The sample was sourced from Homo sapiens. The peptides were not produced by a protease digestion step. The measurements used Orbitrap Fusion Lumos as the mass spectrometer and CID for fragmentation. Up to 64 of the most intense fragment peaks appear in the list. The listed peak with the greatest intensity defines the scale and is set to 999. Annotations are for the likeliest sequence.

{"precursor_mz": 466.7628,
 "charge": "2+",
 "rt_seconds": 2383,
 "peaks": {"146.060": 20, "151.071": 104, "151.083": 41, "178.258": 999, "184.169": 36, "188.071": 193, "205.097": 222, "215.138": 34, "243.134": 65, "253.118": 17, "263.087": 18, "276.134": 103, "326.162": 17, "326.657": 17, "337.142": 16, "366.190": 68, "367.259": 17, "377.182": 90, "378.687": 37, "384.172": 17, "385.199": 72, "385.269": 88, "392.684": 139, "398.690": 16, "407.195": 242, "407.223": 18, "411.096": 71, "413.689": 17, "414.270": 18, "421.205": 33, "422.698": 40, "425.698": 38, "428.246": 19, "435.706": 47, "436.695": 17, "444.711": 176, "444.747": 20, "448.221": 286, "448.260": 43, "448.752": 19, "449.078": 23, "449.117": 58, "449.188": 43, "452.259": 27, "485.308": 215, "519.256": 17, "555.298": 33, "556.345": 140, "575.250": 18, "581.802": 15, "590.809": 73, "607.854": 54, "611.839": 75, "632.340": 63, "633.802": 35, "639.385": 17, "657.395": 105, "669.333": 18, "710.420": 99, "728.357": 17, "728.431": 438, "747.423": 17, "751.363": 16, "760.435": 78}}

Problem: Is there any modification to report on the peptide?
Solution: No, none to report.

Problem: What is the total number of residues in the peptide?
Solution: Residues: 9.

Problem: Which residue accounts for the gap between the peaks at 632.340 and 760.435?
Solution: With a residue mass of 128.095, lysine (K) matches the gap of 128.095.

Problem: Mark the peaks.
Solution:
205.097: y1 +W
276.134: y2 +A
377.182: y3 +T
448.221: y4 +A
519.256: y5 +A
632.340: y6 +I
760.435: y7 +K
414.270: b4
485.308: b5 +A
556.345: b6 +A
657.395: b7 +T
728.431: b8 +A
639.385: b7-18
710.420: b8-18

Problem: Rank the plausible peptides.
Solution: ATKIAATAW
Assignment confidence: high, 99%
Other possibilities: none in contention